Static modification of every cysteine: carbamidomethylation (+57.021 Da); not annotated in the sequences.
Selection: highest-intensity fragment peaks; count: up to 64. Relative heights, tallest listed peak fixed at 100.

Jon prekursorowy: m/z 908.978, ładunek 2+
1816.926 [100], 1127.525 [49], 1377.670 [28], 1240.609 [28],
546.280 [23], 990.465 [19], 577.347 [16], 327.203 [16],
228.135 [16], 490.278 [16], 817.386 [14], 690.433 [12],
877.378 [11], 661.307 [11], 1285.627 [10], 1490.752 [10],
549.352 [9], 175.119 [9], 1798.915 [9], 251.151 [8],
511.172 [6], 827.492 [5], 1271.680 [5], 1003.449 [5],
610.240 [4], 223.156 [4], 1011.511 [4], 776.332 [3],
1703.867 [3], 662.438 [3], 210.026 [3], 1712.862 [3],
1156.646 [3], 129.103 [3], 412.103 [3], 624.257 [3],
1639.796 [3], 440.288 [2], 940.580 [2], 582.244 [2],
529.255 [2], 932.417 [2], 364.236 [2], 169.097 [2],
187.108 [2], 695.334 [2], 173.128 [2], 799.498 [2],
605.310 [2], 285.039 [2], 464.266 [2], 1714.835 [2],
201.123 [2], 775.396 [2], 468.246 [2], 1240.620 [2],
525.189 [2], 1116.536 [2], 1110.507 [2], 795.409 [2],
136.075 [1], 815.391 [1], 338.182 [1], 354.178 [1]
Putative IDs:
1) LNVLHLHLTDDQGWR (confidence 99%)
Modified residues: none | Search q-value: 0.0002 | Protein match: beta-N-acetylhexosaminidase (exo I2, A0ABY3Z5X8) | Taxon: Streptomyces rimosus
Annotation: 175.12 -> y1 | 223.16 -> int(LH-28) | 228.14 -> b2 | 251.15 -> int(LH) | 327.20 -> b3 | 364.24 -> int(LHL) | 440.29 -> b4 | 464.27 -> int(NVLH) | 529.26 -> y4-17 | 546.28 -> y4 | 549.35 -> a5 | 577.35 -> b5 | 661.31 -> y5 | 662.44 -> a6 | 690.43 -> b6 | 776.33 -> y6 | 795.41 -> y13^2 | 799.50 -> a7 | 827.49 -> b7 | 877.38 -> y7 | 940.58 -> b8 | 990.47 -> y8 | 1110.51 -> y9-17 | 1127.53 -> y9 | 1156.65 -> b10 | 1240.61 -> y10 | 1271.68 -> b11 | 1377.67 -> y11 | 1490.75 -> y12 | 1703.87 -> y14

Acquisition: Sample from Streptomyces rimosus subsp. rimosus. Sample conditions: material: cells. For digestion, trypsin was used. Analysis was carried out on Q Exactive HF. The software merged each recognised isotope cluster into one peak at charge 1.